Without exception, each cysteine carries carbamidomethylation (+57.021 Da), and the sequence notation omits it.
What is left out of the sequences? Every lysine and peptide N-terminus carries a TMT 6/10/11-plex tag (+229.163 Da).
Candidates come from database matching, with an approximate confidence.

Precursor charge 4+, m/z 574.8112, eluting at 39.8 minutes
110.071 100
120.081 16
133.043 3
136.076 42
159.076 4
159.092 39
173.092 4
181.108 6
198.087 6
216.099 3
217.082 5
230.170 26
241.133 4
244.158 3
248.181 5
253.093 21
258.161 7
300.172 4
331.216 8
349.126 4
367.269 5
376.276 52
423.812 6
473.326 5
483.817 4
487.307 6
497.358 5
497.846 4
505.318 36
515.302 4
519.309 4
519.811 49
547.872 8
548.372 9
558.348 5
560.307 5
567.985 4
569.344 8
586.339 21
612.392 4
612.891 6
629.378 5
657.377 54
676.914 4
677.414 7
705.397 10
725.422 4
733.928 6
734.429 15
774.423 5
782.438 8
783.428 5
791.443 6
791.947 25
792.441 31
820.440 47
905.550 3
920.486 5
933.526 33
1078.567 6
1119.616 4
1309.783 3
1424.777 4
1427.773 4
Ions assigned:
376.276: y1 +K
505.318: y2 +E
705.397: y4 +EA
920.486: y7 +GAS
1078.567: y9 +GT
331.216: b1 +T
515.302: b3 +PS
586.339: b4 +A
657.377: b5 +A
820.440: b6 +Y
933.526: b7 +L
244.158: y2-18^2
558.348: y3-18
774.423: y5-18
487.307: a3
629.378: a5
792.441: a6
159.076: int. SA
198.087: int. GTG-18
216.099: int. GTG
217.082: int. SE
300.172: int. LW
136.076: Imm-Y
159.092: Imm-W
230.170: tag ion
Shortlist:
#1 TPSAAYLWVGTGASEAEK | 0.99
Molecular formula: C98[13C]8H164N22[15N]2O32; Matched intensity: 54%; Bond coverage: 11 of 17; Residues the ladder does not order: P2-S3, W8-V9, G10-T11, G12-S14, E15-A16

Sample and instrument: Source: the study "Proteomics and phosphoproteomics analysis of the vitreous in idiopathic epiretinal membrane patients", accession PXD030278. Sample from Homo sapiens. Vitreous lysed with protease and phosphatase inhibitors, acetone-precipitated, trypsin-digested, TMT-labelled, high-pH RP fractionated into 9 fractions, IMAC phosphopeptide enrichment; nanoLC-MS/MS on Orbitrap Exploris 480 with FAIMS, DDA HCD. Sample details: material: vitreous humor. Proteins were cut into peptides with trypsin. Note that the data were acquired on Orbitrap Exploris 480 with HCD fragmentation.